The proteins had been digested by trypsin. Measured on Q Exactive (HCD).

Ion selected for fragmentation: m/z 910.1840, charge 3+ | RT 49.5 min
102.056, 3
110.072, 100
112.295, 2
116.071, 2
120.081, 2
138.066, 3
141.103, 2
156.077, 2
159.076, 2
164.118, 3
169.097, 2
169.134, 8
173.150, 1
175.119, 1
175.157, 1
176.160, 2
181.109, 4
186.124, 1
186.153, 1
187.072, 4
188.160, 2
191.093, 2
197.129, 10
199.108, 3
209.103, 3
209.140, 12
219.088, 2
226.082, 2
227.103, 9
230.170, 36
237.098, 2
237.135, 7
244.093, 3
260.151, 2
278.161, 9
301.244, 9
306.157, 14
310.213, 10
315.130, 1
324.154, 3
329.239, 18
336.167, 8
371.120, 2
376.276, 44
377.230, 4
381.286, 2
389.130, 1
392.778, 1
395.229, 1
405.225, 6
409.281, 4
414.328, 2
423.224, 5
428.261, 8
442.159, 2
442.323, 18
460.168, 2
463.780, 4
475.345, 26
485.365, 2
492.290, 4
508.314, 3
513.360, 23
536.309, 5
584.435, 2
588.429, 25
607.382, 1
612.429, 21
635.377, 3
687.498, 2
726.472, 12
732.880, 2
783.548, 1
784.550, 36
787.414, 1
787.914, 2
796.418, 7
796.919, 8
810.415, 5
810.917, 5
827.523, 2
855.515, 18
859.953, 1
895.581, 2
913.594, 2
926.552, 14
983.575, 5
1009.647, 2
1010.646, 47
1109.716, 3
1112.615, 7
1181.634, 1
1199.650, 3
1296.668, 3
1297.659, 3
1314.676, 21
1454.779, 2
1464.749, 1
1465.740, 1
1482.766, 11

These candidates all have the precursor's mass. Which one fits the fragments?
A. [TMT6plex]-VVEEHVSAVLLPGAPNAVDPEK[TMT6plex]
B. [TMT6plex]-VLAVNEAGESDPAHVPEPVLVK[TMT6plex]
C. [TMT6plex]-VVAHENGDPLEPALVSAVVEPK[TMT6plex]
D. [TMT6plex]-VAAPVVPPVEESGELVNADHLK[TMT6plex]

Answer B: [TMT6plex]-VLAVNEAGESDPAHVPEPVLVK[TMT6plex].

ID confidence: 0.99
Fragment matches: immonium E at 102.056; immonium H at 110.072; PA-CO internal at 141.103; GE-CO internal at 159.076; PA internal at 169.097; VP-CO internal at 169.134; AH-CO internal at 181.109; GE internal at 187.072; VP internal at 197.129; PE-CO internal at 199.108; AH internal at 209.103; HV-CO internal at 209.140; NE-H2O internal at 226.082; PE internal at 227.103; whole tag at 230.170; HV internal at 237.135; NE internal at 244.093; a1 at 301.244; PAH internal at 306.157; PVL internal at 310.213; NEA internal at 315.130; PEP internal at 324.154; b1 at 329.239; y1 at 376.276; GESD internal at 389.130; y5++ at 392.778; PAHV internal at 405.225; PVLV internal at 409.281; a2 at 414.328; VPEP internal at 423.224; b2 at 442.323; y2 at 475.345; a3 at 485.365; b3 at 513.360; PEPVL internal at 536.309; a4 at 584.435; y3 at 588.429; b4 at 612.429; PEPVLV internal at 635.377; y4 at 687.498; b5 at 726.472; y5 at 784.550; b14++ at 810.415; b14++ M+1 at 810.917; a6 at 827.523; b6 at 855.515; b15++ at 859.953; y6-H2O at 895.581; y6 at 913.594; b7 at 926.552; b8 at 983.575; y7 at 1010.646; y8 at 1109.716; b9 at 1112.615; b10-H2O at 1181.634; b10 at 1199.650; b11-H2O at 1296.668; b11-NH3 at 1297.659; b11 at 1314.676; a13 at 1454.779; b13-H2O at 1464.749; b13-NH3 at 1465.740; b13 at 1482.766